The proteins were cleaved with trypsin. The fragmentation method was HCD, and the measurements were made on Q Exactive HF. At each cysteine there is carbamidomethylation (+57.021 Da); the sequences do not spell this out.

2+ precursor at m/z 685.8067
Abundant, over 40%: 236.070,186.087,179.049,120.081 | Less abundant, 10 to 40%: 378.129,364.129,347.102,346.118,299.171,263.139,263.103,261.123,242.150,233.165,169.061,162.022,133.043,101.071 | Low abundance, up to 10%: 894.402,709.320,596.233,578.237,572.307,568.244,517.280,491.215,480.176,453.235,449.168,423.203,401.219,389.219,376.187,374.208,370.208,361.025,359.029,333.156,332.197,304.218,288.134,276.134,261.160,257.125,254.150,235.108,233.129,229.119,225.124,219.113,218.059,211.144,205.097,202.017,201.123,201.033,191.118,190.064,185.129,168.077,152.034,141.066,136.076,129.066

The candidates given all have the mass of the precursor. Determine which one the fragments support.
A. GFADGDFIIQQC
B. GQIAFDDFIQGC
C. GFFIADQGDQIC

GQIAFDDFIQGC, labeled B. Matched b and y ions: 3 for A, 8 for B and 2 for C.

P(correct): 0.99
Peaks accounted for:
  101.071 imm(Q)
  120.081 imm(F)
  133.043 imm(C(cam))
  168.077 b2-H2O
  169.061 b2-NH3
  179.049 y1
  185.129 internal-IA
  186.087 b2
  191.118 internal-AF-CO
  218.059 y2-H2O
  219.113 internal-AF
  233.165 internal-FI-CO
  235.108 internal-FD-CO
  236.070 y2
  242.150 internal-QI
  261.160 internal-FI
  263.103 internal-FD
  299.171 b3
  332.197 internal-IAF
  346.118 y3-H2O
  347.102 y3-NH3
  364.129 y3
  370.208 b4
  376.187 internal-DFI
  378.129 internal-FDD
  389.219 internal-FIQ
  449.168 internal-AFDD
  491.215 internal-DDFI
  517.280 b5
  894.402 b8